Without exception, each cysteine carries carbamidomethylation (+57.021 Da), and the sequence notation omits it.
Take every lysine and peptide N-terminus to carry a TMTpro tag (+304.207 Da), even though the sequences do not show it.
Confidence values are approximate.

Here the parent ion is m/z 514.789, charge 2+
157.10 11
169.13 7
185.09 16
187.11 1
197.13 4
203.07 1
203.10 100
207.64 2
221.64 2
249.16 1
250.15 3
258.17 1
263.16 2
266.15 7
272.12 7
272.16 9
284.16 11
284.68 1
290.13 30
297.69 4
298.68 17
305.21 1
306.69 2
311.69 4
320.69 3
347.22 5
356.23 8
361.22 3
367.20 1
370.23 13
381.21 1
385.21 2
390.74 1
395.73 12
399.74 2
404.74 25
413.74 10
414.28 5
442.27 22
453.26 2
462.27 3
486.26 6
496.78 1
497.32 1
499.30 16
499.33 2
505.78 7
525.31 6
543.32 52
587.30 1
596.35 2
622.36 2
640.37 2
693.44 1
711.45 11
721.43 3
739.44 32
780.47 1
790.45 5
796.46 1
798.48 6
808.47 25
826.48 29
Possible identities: {"HTPVSPS": "98%"}
Modifications: only the fixed ones
Elemental formula: C39[13C]7H74N10[15N]2O14
Cleavages seen: 6 of 6
Identified fragments: 203.10 y(2)+ | 543.32 b(2)+ | 739.44 b(4)+ | 290.13 y(3)+ | 826.48 b(5)+ | 404.74 b(5)-H2O++ | 808.47 b(5)-H2O+ | 442.27 b(1)+ | 185.09 y(2)-H2O+ | 370.23 b(4)++ | 711.45 a(4)+ | 284.16 int. PVS | 413.74 b(5)++ | 266.15 int. PVS-H2O | 169.13 int. PV-CO | 505.78 p-H2O++ | 272.12 y(3)-H2O+ | 525.31 b(2)-H2O+ | 486.26 y(5)+ | 798.48 a(5)+ | 414.28 a(1)+ | 197.13 int. PV | 361.22 b(4)-H2O++ | 462.27 b(6)++ | 721.43 b(4)-H2O+ | 622.36 b(3)-H2O+ | 640.37 b(3)+ | 385.21 int. TPVS | 453.26 b(6)-H2O++ | 187.11 int. VS | 381.21 int. PVSP | 587.30 y(6)+ | 305.21 cleaved tag

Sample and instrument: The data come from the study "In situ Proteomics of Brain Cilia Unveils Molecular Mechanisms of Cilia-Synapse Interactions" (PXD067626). Organism(s): Mus musculus. Experimental condition: extract: streptavidin-enriched biotinylated proteins; fraction: fraction 4. The digest was prepared with trypsin. Acquired with HCD fragmentation.